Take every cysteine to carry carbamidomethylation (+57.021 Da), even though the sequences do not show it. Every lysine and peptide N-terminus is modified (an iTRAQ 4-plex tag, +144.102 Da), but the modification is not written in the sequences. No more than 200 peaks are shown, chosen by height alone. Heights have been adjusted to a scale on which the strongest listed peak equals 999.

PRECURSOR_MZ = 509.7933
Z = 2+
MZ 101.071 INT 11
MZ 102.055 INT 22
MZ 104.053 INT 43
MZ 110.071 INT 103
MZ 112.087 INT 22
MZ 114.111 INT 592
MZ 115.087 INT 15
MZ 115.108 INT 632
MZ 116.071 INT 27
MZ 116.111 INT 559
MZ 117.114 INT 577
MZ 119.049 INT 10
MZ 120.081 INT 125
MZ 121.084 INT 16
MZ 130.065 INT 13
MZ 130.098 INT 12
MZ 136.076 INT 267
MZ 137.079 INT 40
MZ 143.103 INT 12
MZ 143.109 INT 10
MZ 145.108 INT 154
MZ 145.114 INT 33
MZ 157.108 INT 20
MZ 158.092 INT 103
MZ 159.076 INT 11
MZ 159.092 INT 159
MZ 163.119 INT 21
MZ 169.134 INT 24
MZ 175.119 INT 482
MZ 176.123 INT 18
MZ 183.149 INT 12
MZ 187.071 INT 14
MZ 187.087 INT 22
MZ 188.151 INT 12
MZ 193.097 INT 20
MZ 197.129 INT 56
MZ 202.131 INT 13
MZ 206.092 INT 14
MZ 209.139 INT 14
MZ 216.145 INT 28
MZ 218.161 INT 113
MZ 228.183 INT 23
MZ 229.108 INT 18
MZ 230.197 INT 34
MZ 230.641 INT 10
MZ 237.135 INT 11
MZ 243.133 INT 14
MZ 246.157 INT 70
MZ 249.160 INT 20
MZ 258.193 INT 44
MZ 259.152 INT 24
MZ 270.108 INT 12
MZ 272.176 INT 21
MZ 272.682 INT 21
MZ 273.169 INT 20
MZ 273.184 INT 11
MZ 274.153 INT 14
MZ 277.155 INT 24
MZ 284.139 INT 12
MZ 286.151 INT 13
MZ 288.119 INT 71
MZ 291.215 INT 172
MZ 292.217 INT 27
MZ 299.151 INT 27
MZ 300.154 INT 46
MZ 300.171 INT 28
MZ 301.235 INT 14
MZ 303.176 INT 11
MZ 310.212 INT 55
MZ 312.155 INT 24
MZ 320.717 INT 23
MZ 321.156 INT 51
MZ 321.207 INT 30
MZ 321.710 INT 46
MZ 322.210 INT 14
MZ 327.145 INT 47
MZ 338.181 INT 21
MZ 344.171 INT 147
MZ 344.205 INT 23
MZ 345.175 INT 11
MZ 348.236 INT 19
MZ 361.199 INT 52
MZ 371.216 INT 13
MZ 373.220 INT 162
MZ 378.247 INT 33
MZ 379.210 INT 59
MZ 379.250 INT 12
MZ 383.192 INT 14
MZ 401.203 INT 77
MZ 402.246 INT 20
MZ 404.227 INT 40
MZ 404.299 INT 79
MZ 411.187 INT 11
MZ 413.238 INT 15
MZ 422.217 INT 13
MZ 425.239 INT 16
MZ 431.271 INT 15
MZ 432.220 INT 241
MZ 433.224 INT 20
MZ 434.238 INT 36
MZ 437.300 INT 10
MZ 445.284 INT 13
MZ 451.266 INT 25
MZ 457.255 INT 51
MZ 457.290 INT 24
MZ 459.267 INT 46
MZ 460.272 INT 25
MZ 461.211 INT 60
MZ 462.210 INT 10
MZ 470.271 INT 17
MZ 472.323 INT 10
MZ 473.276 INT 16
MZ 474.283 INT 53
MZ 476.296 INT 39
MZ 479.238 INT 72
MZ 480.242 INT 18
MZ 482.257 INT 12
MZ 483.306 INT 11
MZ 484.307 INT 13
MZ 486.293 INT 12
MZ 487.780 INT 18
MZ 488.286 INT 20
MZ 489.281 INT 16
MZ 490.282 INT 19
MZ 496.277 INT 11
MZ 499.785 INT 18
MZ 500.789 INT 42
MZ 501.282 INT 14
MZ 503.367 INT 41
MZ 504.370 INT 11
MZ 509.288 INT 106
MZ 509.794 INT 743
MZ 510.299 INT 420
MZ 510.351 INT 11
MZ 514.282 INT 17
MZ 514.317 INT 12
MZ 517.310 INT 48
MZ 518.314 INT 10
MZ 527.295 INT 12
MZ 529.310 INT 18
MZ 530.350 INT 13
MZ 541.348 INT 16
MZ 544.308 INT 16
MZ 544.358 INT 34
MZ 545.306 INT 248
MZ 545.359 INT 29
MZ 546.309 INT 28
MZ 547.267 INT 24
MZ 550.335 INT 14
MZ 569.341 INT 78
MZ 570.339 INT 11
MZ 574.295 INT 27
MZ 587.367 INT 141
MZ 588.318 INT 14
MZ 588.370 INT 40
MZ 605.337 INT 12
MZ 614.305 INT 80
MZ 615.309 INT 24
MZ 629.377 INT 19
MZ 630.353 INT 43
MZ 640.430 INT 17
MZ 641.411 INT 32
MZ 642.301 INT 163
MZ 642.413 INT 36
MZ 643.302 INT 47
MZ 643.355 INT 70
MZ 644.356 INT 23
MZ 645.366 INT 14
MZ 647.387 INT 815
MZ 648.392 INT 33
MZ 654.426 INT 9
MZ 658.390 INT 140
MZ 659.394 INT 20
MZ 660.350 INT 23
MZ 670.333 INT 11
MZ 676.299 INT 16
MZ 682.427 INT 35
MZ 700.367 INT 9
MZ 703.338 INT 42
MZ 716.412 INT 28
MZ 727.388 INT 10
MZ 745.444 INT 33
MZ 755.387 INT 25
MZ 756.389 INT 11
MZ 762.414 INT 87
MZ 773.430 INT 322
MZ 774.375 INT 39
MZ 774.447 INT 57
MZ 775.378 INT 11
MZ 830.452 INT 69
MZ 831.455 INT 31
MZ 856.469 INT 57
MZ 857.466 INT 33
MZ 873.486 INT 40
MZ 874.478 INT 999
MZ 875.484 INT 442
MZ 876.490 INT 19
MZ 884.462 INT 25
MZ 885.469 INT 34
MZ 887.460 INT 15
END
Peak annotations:
y1 175.119
y2 361.199
y3 474.283
y4 587.367
y5 716.412
y6 773.430
b1 246.157
b2 303.176
b3 432.220
b4 545.306
b5 658.390
y1-H2O 157.108
y1-NH3 158.092
y2-NH3 344.171
y3-NH3 457.255
b4-H2O 527.295
a1 218.161
a3 404.227
a4 517.310
prec-H2O 2+ 500.789
prec-NH3 2+ 501.282
prec 2+ 509.794
internal-GEI 300.154
internal-GEIL 413.238
imm(E) 102.055
imm(R-NH3) 112.087
imm(W) 159.092
whole tag 145.108
reporter ion 114.111
reporter ion 115.108
reporter ion 116.111
reporter ion 117.114
y1 iso1 176.123
y2-NH3 iso1 345.175
b3 iso1 433.224
prec 2+ iso1 510.299
a4 iso1 518.314
b4 iso1 546.309
y4 iso1 588.370
b5 iso1 659.394
Candidate: TGEILWR
Est. probability: 0.99
Calculated monoisotopic mass: 1017.5729 Da
Matched intensity: 47%
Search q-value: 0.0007
Protein's organism: Mus musculus
Observed mass: 1017.572 Da
Order taken from the database: none

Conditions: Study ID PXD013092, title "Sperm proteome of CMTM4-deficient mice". The sample derives from Mus musculus. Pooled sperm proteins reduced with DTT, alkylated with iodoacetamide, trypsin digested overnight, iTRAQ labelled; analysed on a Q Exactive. The enzyme used for digestion was trypsin. Instrument: Q Exactive.